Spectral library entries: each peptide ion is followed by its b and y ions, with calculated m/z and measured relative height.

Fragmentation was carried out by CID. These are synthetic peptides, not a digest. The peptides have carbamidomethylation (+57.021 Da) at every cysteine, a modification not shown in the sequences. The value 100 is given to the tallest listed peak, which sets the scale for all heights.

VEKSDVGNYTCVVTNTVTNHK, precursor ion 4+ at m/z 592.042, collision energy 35
  687.346=100.00 y12^2+
  636.822=87.99 y11^2+
  768.877=45.00 y13^2+
  556.807=37.01 y10^2+
  713.016=33.01 y19^3+
  512.921=25.00 y13^3+
  756.030=25.00 y20^3+
  458.566=22.00 y12^3+
  499.262=18.99 y4
  658.341=18.99 b6
  407.214=18.01 y7^2+
  507.272=18.01 y9^2+
  569.942=16.00 y15^3+
  854.410=16.00 y15^2+
  496.738=15.00 b9^2+
  825.899=14.00 y14^2+
  829.405=14.00 b8
  547.262=12.00 b10^2+
  559.272=12.00 b5
  550.935=11.00 y14^3+
  715.362=11.00 b7
  424.884=9.00 y11^3+
  457.738=8.00 y8^2+
  229.118=7.00 b2
  627.277=6.00 b11^2+
  914.469=6.00 y8
  329.674=5.00 b6^2+
  415.206=5.00 b8^2+
  598.331=5.00 y5
  670.318=5.00 y18^3+
  813.421=5.00 y7
  358.185=4.00 b7^2+
  398.215=4.00 y3
  676.811=4.00 b12^2+
  699.378=4.00 y6
  740.351=4.00 b20^3+
  992.468=4.00 b9
  357.213=3.00 b3
  602.965=3.00 y16^3+
  726.345=3.00 b13^2+
  776.869=3.00 b14^2+
  271.812=2.00 y7^3+
  284.172=2.00 y2
  350.193=2.00 y6^2+
  444.245=2.00 b4
  641.307=2.00 y17^3+
  1004.973=2.00 y18^2+
  1013.537=2.00 y9
  233.798=1.00 y6^3+
  250.135=1.00 y4^2+
  280.140=1.00 b5^2+
  299.669=1.00 y5^2+
  371.540=1.00 y10^3+
  833.891=1.00 b15^2+
  884.415=1.00 b16^2+
  903.944=1.00 y16^2+
  1093.516=1.00 b10

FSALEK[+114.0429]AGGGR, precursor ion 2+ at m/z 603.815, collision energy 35
  788.401=100.00 y7
  486.765=89.99 y9^2+
  417.220=83.98 y5
  659.358=83.98 y6
  346.183=77.98 y4
  901.485=42.99 y8
  790.409=40.99 b6
  861.446=38.99 b7
  451.246=31.01 y8^2+
  530.281=29.00 y10^2+
  289.162=26.00 y3
  918.468=24.00 b8
  548.271=20.00 b5
  306.145=16.00 b3
  972.522=12.00 y9
  419.229=10.00 b4
  232.140=9.00 y2
  975.489=7.00 b9
  1032.511=7.00 b10
  394.704=6.00 y7^2+
  488.248=6.00 b9^2+
  235.108=4.00 b2
  330.183=4.00 y6^2+
  175.119=3.00 y1
  516.759=3.00 b10^2+
  1059.554=3.00 y10
  395.708=2.00 b6^2+
  431.227=2.00 b7^2+
  459.738=2.00 b8^2+

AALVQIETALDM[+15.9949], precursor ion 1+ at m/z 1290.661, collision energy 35
  1010.588=100.00 b10
  897.504=89.99 b9
  1125.615=58.98 b11
  808.376=29.00 y7
  826.467=24.00 b8
  596.377=12.00 b6
  725.419=12.00 b7
  695.292=10.00 y6
  936.434=8.00 y8
  566.249=4.00 y5
  1035.503=3.00 y9
  1148.587=3.00 y10
  483.293=2.00 b5
  465.201=1.00 y4

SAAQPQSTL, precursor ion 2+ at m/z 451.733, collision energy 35
  545.293=100.00 y5
  358.172=52.00 b4
  583.283=10.00 b6
  771.363=8.00 b8
  230.114=6.00 b3
  320.182=5.00 y3
  670.315=3.00 b7
  159.076=2.00 b2
  233.150=2.00 y2
  673.352=2.00 y6

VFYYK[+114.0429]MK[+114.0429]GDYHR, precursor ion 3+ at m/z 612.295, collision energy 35
  794.870=100.00 y10^2+
  713.338=18.01 y9^2+
  868.404=16.00 y11^2+
  647.290=9.00 y5
  631.807=8.00 y8^2+
  594.797=7.00 b7^2+
  247.144=6.00 b2
  510.738=5.00 y7^2+
  590.268=3.00 y4
  410.207=2.00 b3
  445.217=2.00 y6^2+
  475.241=2.00 y3
  815.409=2.00 b5
  946.449=2.00 b6
  312.178=1.00 y2
  573.271=1.00 b4
  762.353=1.00 b10^2+
  830.882=1.00 b11^2+

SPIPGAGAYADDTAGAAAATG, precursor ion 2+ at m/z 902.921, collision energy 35
  814.409=100.00 b9
  885.446=46.87 b10
  1486.681=25.00 b17
  1415.644=18.75 b16
  1507.666=18.75 y18
  1225.533=15.62 y14
  1287.585=15.62 b14
  298.176=9.37 b3
  580.309=9.37 b7
  651.346=9.37 b8
  1557.718=9.37 b18
  319.161=6.25 y4
  390.198=6.25 y5
  523.287=6.25 b6
  805.369=6.25 y10
  991.433=6.25 y12
  1000.473=6.25 b11
  1115.500=6.25 b12
  1154.496=6.25 y13
  1216.548=6.25 b13
  589.294=3.12 y8
  690.342=3.12 y9

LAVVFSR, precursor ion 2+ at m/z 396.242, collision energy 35
  607.356=100.00 y5
  508.288=54.98 y4
  185.128=40.99 b2
  409.219=37.99 y3
  284.197=26.00 b3
  304.182=24.00 y5^2+
  383.265=22.00 b4
  678.393=7.00 y6
  262.151=5.00 y2
  530.334=4.00 b5
  339.700=3.00 y6^2+

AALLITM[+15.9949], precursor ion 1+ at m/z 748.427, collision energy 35
  482.334=100.00 b5
  369.250=66.02 b4
  583.381=62.99 b6
  380.185=29.00 y3
  493.269=23.00 y4
  606.353=20.00 y5
  267.101=16.00 y2
  256.166=15.00 b3
  677.390=2.00 y6

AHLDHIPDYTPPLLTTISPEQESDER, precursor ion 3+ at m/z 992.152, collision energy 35
  1076.449=100.00 y9
  950.004=66.02 b17^2+
  906.455=50.98 y16^2+
  1163.548=26.00 b10
  1189.533=22.00 y10
  842.938=20.00 b15^2+
  893.462=20.00 b16^2+
  792.414=16.00 b14^2+
  1391.629=13.00 y12
  1290.581=11.00 y11
  687.357=10.00 b6
  735.872=10.00 b13^2+
  1278.635=8.00 b23^2+
  763.322=7.00 y6
  1144.550=7.00 y20^2+
  1062.500=5.00 b9
  1400.669=5.00 b25^2+
  304.162=4.00 y2
  506.221=3.00 y4
  538.728=3.00 y9^2+
  892.364=3.00 y7
  899.437=3.00 b8
  956.979=3.00 y17^2+
  1106.568=3.00 b20^2+
  1336.148=3.00 b24^2+
  1583.822=3.00 b14
  495.212=2.00 y8^2+
  630.804=2.00 b11^2+
  635.263=2.00 y5
  679.330=2.00 b12^2+
  696.318=2.00 y12^2+
  784.410=2.00 b7
  1038.510=2.00 y18^2+
  1235.118=2.00 b22^2+
  1269.622=2.00 y22^2+
  1470.738=2.00 b13
  1504.713=2.00 y13
  574.273=1.00 b5
  1170.597=1.00 b21^2+
  1201.092=1.00 y21^2+
  1260.601=1.00 b11
  1327.135=1.00 y23^2+
  1383.677=1.00 y24^2+

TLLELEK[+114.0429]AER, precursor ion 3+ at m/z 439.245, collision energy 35
  551.299=100.00 y8^2+
  215.139=15.00 b2
  430.235=8.00 y6^2+
  375.199=6.00 y3
  494.757=4.00 y7^2+
  607.841=4.00 y9^2+
  309.172=3.00 y4^2+
  188.103=2.00 y3^2+
  304.162=2.00 y2
  457.266=2.00 b4
  617.337=2.00 y4
  175.119=1.00 y1
  328.223=1.00 b3
  373.693=1.00 y5^2+
  859.463=1.00 y6

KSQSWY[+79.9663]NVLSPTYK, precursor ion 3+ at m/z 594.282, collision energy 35
  537.226=100.00 b8^2+
  708.393=71.00 y6
  582.770=18.01 y9^2+
  508.277=13.00 y4
  487.692=12.00 b7^2+
  974.377=10.00 b7
  1073.445=8.00 b8
  431.225=7.00 b4
  637.284=7.00 b10^2+
  354.700=6.00 y6^2+
  310.176=5.00 y2
  411.224=4.00 y3
  461.256=3.00 y8^2+
  783.355=3.00 y12^2+
  807.461=3.00 y7
  216.134=2.00 b2
  298.158=2.00 y5^2+
  344.193=2.00 b3
  404.234=2.00 y7^2+
  617.304=2.00 b5
  675.810=2.00 y10^2+
  719.326=2.00 y11^2+
  817.866=2.00 b13^2+
  860.334=2.00 b6
  921.504=2.00 y8
  826.871=1.00 y13^2+

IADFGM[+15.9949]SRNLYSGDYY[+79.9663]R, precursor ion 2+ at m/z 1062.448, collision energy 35
  912.874=100.00 y14^2+
  581.212=42.99 y3
  970.388=24.00 y15^2+
  1543.685=18.99 b14
  840.292=18.01 y6
  1003.356=17.00 y7
  1008.457=11.00 b9
  1284.604=10.00 b11
  1230.483=9.00 y9
  753.260=8.00 y5
  839.340=6.00 y13^2+
  1005.906=6.00 y16^2+
  894.414=5.00 b8
  1116.440=5.00 y8
  1121.541=5.00 b10
  696.239=3.00 y4
  737.312=3.00 y11^2+
  975.392=3.00 b16^2+
  1473.616=3.00 y11
  418.149=2.00 y2
  693.796=2.00 y10^2+
  810.829=2.00 y12^2+
  1371.636=2.00 b12
  1949.778=2.00 b16
  1386.584=1.00 y10
  1428.658=1.00 b13

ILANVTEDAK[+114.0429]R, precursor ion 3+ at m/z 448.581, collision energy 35
  559.283=100.00 y9^2+
  615.826=26.00 y10^2+
  227.175=16.00 b2
  417.257=13.00 y2
  603.321=11.00 y4
  488.294=6.00 y3
  732.363=6.00 y5
  298.213=5.00 b3
  511.324=5.00 b5
  523.765=5.00 y8^2+
  302.164=4.00 y4^2+
  833.411=4.00 y6
  366.685=3.00 y5^2+
  466.743=3.00 y7^2+
  175.119=2.00 y1
  244.651=2.00 y3^2+
  412.255=2.00 b4
  612.372=1.00 b6

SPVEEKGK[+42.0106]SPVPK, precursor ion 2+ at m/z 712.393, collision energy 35
  1180.621=100.00 b11
  754.446=66.02 y7
  244.166=34.01 y2
  882.541=32.01 y8
  1011.583=29.00 y9
  542.246=27.00 b5
  897.468=27.00 b8
  1140.626=23.00 y10
  527.319=21.00 y5
  984.500=21.00 b9
  620.351=18.99 y11^2+
  697.424=18.99 y6
  670.341=17.00 b6
  413.203=11.00 b4
  440.287=11.00 y4
  639.340=11.00 b12^2+
  668.877=11.00 y12^2+
  570.817=9.00 y10^2+
  590.814=5.00 b11^2+
  1239.694=5.00 y11
  284.160=4.00 b3
  506.295=4.00 y9^2+
  727.362=4.00 b7
  541.280=2.00 b10^2+
  1081.552=2.00 b10
  343.234=1.00 y3